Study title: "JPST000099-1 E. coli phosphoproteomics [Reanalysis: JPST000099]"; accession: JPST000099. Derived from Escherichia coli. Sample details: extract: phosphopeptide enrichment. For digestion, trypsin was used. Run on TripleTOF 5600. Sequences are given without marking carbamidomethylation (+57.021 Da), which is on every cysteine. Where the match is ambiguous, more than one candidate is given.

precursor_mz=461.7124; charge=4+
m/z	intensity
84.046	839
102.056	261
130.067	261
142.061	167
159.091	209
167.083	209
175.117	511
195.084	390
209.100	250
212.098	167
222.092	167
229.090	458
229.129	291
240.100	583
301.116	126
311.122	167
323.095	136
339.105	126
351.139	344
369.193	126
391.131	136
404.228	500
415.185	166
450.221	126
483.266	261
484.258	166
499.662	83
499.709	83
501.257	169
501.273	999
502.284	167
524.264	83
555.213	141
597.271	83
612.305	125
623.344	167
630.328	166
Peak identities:
159.091 → W immonium
175.117 → y1
229.090 → b2
229.129 → y2-NH3
404.228 → y4
483.266 → y5-H2O
484.258 → y5-NH3
501.273 → y5
612.305 → y6-H2O
630.328 → y6
Candidate: NNWGQTEQQQEPSAAR 90%
PTMs: none
Molecular formula: C75H114N26O29
Theoretical neutral mass: 1842.8245 Da
Explained intensity: 39%
Cleavages seen: 5 of 15
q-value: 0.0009
Organism: Escherichia coli
Precursor neutral mass: 1842.820 Da